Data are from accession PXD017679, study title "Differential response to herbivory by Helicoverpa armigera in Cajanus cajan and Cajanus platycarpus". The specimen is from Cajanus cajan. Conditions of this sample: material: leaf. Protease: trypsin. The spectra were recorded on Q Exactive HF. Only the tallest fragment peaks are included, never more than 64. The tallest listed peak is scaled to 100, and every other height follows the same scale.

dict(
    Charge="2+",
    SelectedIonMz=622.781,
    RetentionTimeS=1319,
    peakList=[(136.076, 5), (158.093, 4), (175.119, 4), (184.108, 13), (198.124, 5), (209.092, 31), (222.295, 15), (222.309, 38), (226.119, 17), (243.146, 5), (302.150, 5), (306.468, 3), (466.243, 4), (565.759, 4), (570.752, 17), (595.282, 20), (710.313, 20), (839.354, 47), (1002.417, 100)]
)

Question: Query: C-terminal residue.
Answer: R (arginine).

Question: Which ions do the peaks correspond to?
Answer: 136.076 -> Y immonium | 158.093 -> y1-17 | 175.119 -> y1 | 226.119 -> b2-17 | 243.146 -> b2 | 466.243 -> y3 | 565.759 -> y8^2 | 595.282 -> y4 | 710.313 -> y5 | 839.354 -> y6 | 1002.417 -> y7

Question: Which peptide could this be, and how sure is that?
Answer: NKYEDEQYR
Estimated confidence: 99%

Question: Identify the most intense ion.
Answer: m/z 1002.417: y7, the last 7 residues (YEDEQYR), charge 1+.

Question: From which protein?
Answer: Peroxisomal membrane protein 11C (KK1_018978, A0A151TBF2), residues 163 to 171.